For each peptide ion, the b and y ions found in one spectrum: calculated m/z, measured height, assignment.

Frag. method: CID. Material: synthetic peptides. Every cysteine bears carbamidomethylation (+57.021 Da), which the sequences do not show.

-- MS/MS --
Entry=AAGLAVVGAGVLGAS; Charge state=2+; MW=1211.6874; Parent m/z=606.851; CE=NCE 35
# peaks
234.108; I=2 [y(3)]
313.187; I=4 [b(4)]
347.193; I=12 [y(4)]
384.224; I=10 [b(5)]
446.261; I=4 [y(5)]
483.293; I=73 [b(6)]
503.282; I=14 [y(6)]
574.320; I=5 [y(7)]
582.361; I=40 [b(7)]
631.341; I=44 [y(8)]
639.382; I=5 [b(8)]
710.420; I=19 [b(9)]
730.409; I=100 [y(9)]
767.441; I=6 [b(10)]
829.478; I=11 [y(10)]
866.509; I=23 [b(11)]
900.515; I=5 [y(11)]
979.594; I=21 [b(12)]
1036.615; I=11 [b(13)]
1107.652; I=5 [b(14)]

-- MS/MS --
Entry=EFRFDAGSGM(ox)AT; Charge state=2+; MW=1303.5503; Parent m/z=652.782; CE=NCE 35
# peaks
277.118; I=2 [b(2)]
338.138; I=1 [y(3)]
395.159; I=5 [y(4)]
412.190; I=1 [b(7)++]
433.219; I=4 [b(3)]
455.706; I=3 [b(8)++]
482.192; I=3 [y(5)]
484.217; I=4 [b(9)++]
514.727; I=3 [y(10)++]
539.213; I=15 [y(6)]
557.735; I=29 [b(10)++]
580.288; I=14 [b(4)]
588.261; I=8 [y(11)++]
593.253; I=100 [b(11)++]
610.250; I=8 [y(7)]
695.315; I=8 [b(5)]
725.277; I=3 [y(8)]
766.352; I=10 [b(6)]
823.373; I=5 [b(7)]
872.345; I=5 [y(9)]
910.405; I=8 [b(8)]
967.427; I=4 [b(9)]
1028.447; I=4 [y(10)]
1114.462; I=7 [b(10)]
1185.499; I=2 [b(11)]

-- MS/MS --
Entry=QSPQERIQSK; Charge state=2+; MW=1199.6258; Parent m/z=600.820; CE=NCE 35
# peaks
216.098; I=7 [b(2)]
234.145; I=13 [y(2)]
313.151; I=1 [b(3)]
362.203; I=6 [y(3)]
363.680; I=1 [b(6)++]
420.222; I=3 [b(7)++]
475.287; I=11 [y(4)]
484.251; I=16 [b(8)++]
493.275; I=100 [y(8)++]
527.767; I=39 [b(9)++]
536.791; I=18 [y(9)++]
570.252; I=14 [b(5)]
631.389; I=18 [y(5)]
726.353; I=2 [b(6)]
760.431; I=4 [y(6)]
839.437; I=12 [b(7)]
967.496; I=20 [b(8)]
985.543; I=31 [y(8)]
1054.528; I=10 [b(9)]
1072.575; I=6 [y(9)]

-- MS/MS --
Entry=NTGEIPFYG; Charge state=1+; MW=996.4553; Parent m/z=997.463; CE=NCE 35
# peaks
386.171; I=1 [y(3)]
402.162; I=5 [b(4)]
483.224; I=100 [y(4)]
515.246; I=13 [b(5)]
596.308; I=9 [y(5)]
612.299; I=1 [b(6)]
759.367; I=10 [b(7)]
782.372; I=2 [y(7)]
883.420; I=3 [y(8)]
922.430; I=41 [b(8)]